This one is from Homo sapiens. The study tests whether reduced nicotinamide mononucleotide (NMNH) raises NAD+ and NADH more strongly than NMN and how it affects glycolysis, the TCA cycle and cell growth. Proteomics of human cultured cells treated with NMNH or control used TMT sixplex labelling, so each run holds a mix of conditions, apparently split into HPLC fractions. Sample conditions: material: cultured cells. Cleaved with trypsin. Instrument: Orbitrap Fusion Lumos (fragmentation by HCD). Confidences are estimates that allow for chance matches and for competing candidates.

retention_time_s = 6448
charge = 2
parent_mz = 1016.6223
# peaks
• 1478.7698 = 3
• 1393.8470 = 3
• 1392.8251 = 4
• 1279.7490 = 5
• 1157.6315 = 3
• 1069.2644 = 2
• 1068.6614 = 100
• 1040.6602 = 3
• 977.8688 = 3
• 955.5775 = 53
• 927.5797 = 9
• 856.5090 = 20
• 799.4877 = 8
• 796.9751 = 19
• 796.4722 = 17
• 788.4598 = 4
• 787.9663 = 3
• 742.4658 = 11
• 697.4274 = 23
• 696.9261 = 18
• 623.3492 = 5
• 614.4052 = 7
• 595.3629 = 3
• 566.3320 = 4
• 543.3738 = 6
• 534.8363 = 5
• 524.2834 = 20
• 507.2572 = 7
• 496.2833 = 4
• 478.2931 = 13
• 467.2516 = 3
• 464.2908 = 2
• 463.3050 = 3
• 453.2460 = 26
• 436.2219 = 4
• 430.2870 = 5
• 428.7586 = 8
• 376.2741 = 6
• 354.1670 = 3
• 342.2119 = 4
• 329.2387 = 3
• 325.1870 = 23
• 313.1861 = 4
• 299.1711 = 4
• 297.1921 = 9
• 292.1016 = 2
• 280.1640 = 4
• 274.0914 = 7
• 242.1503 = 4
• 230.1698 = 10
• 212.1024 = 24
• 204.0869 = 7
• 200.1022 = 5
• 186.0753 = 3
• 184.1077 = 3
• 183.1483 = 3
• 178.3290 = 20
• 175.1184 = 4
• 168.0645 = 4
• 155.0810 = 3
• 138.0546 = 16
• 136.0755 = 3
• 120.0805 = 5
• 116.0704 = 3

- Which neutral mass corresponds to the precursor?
  The m/z less the proton mass (1.00728), all multiplied by 2, is 2031.230 Da.

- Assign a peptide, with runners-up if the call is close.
  [TMT6plex]-VTIAQGGVLPNIQAVLLP
Match confidence: confident
Not ruled out: none found

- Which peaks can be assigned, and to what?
  116.0704  y1+
329.2387  b1+
430.2870  b2+
543.3738  b3+
614.4052  b4+
742.4658  b5+
799.4877  b6+
856.5090  b7+
955.5775  b8+
1068.6614  b9+
1279.7490  b11+
927.5797  a8+
1040.6602  a9+
299.1711  internal-QAV
313.1861  internal-IAQ
325.1870  internal-LPN
453.2460  internal-PNIQ
524.2834  internal-PNIQA
623.3492  internal-PNIQAV
230.1698  cleaved tag